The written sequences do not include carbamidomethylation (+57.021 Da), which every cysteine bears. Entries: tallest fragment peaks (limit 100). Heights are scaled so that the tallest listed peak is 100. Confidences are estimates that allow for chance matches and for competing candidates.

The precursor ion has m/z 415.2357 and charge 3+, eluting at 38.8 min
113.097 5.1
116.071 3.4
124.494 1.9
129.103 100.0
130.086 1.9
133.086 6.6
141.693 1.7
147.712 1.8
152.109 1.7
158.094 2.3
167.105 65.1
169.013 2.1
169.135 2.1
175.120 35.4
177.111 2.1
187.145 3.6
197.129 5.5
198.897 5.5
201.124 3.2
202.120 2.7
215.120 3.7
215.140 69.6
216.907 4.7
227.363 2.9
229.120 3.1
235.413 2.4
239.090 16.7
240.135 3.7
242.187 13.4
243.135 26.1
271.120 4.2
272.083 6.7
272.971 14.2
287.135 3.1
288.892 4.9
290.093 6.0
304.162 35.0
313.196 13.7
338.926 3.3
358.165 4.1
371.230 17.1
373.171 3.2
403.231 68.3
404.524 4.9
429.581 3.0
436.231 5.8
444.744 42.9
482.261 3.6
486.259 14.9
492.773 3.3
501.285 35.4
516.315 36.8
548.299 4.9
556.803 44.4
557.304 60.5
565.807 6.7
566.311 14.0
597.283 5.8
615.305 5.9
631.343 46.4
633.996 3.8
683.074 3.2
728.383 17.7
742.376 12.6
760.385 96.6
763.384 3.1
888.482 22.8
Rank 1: LELKEDIVER
Posterior probability: 0.99
Elemental formula: C54H94N14O19
Mass error: +2.7 ppm
Backbone bonds with an ion: 9 of 9
Protein's organism: Homo sapiens
Fragment assignments: 760.39 -> y6; 215.14 -> a2; 403.23 -> y3; 557.30 -> y9-H2O 2+ isotope; 631.34 -> y5; 556.80 -> y9-H2O 2+; 444.74 -> y7 2+; 516.32 -> y4; 501.29 -> y8 2+; 175.12 -> y1; 304.16 -> y2; 243.14 -> b2; 888.48 -> y7; 728.38 -> b6; 371.23 -> int ELK; 486.26 -> int LKED; 242.19 -> int LK; 742.38 -> y6-H2O; 565.81 -> y9 2+; 436.23 -> y7-NH3 2+; 358.17 -> int EDI; 492.77 -> y8-NH3 2+; 373.17 -> int KED; 201.12 -> int DI-CO; 287.14 -> y2-NH3; 229.12 -> int DI; 202.12 -> y3 2+; 158.09 -> y1-NH3

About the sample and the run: Sample organism: Homo sapiens. Proteins were digested with trypsin. Ion dissociation was performed by HCD.